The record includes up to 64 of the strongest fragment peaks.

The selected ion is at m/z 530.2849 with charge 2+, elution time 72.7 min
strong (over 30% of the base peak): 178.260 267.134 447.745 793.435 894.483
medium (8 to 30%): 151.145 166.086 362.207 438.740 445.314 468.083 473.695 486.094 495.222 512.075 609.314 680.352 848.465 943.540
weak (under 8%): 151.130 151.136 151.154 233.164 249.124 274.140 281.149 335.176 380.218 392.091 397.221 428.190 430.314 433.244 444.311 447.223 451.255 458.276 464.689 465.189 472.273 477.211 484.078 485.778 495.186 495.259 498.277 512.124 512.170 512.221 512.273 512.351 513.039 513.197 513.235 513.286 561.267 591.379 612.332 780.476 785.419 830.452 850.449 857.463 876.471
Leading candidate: RTFGFALTF, 99%
Modifications: none | Molecular formula: C52H74N12O12 | Calculated mass: 1058.5549 Da | Error: +0.3 ppm | Cleavages seen: 4 of 8 | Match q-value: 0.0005 | Precursor neutral mass: 1058.555 Da
Annotation: 166.086 y1; 249.124 y2-H2O; 267.134 y2; 362.207 y3-H2O; 380.218 y3; 397.221 b7^2; 433.244 y4-H2O; 438.740 b8-H2O^2; 447.745 b8^2; 451.255 y4; 609.314 b5; 680.352 b6; 793.435 b7; 876.471 b8-H2O; 894.483 b8

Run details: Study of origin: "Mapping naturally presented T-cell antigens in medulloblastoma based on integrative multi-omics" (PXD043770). Taxonomy: Homo sapiens. Sample details: material: brain tumor tissue; clinical group: medulloblastoma; extract: HLA class I immunoprecipitation (W6/32). The peptides under study were measured in the absence of a protease digestion step. How were the spectra acquired? On Orbitrap Fusion Lumos, using CID.